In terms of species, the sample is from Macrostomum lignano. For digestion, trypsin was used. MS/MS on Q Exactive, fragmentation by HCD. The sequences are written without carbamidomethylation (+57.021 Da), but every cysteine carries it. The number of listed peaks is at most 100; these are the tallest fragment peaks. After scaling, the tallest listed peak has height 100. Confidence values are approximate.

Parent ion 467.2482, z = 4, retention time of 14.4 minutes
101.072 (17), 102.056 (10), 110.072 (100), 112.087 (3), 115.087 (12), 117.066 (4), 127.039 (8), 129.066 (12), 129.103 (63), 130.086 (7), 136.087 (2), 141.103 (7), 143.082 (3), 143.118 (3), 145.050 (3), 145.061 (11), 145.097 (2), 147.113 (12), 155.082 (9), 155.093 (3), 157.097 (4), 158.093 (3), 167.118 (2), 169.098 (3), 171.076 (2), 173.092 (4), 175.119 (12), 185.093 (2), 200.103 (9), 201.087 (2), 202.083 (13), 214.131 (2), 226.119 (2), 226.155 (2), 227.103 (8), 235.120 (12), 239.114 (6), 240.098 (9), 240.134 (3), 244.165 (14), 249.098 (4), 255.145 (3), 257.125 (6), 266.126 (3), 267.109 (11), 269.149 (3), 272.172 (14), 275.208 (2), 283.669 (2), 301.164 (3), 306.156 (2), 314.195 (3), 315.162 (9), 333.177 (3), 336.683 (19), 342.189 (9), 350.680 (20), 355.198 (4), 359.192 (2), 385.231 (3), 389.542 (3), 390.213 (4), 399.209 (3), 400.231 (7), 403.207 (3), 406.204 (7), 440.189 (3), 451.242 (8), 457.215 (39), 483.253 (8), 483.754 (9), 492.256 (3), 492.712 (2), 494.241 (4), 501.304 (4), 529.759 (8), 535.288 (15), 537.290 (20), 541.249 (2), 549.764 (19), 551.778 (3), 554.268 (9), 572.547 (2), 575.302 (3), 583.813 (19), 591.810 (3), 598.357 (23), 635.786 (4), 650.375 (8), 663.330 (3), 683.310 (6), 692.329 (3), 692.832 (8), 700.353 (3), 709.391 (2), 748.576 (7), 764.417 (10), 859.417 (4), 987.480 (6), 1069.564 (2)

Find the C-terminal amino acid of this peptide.
Arginine, symbol R.

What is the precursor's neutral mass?
Computed: 1864.964 Da. Method: (m/z − 1.00728) × 4.

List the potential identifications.
HEKPHAPPAHNIHQPR [0.99]

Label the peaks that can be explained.
Q immonium at 101.072, E immonium at 102.056, H immonium at 110.072, R-NH3 immonium at 112.087, y1-NH3 at 158.093, y1 at 175.119, a2 at 239.114, b2-H2O at 249.098, y2-NH3 at 255.145, b2 at 267.109, y4 2+ at 269.149, y2 at 272.172, y7 3+ at 301.164, b5-H2O 2+ at 306.156, b5 2+ at 315.162, b6 2+ at 350.680, internal-EKP at 355.198, y10 3+ at 389.542, b7 2+ at 399.209, y3 at 400.231, internal-PHAP at 403.207, b11 3+ at 406.204, y7 2+ at 451.242, b9 2+ at 483.253, b9 2+ 13C at 483.754, b4 at 492.256, y9 2+ at 535.288, y4 at 537.290, b10 2+ at 551.778, y10-NH3 2+ at 575.302, y10 2+ at 583.813, y5 at 650.375, b6 at 700.353, y6 at 764.417, y9 at 1069.564